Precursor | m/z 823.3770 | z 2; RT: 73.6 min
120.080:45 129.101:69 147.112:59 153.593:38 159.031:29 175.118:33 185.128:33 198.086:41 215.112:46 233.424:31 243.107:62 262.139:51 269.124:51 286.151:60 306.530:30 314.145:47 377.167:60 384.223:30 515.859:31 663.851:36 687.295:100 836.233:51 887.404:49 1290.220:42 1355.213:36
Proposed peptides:
  AGGGAMNSLTVYFDDK, 0.90
PTMs: none
Bond coverage: 7 of 15
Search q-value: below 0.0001
Protein: Uncharacterized protein (NITMOv2_1768, A0A0K2GB67)
Observed mass: 1644.739 Da
Residues whose order the peaks leave open: A1-G4, M6-L9, T10-V11, Y12-F13
Fragment annotation: [(120.080, "imm. F"), (129.101, "y1-H2O"), (147.112, "y1"), (215.112, "a4"), (243.107, "b4"), (262.139, "y2"), (286.151, "a5"), (314.145, "b5"), (377.167, "y3"), (687.295, "y5"), (887.404, "y7")]

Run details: The biological material was derived from Nitrospira moscoviensis. Sample details: run type: fraction series; strain: M-1; genome: NZ_CP011801.1; material: cells; medium: NOB mineral salts medium with nitrite; setting: membrane bioreactor, steady state; extract: soluble protein fraction, high pH reversed-phase fractionated; fraction: high pH fraction 8. Digestion protease: trypsin. MS instrument: Q Exactive.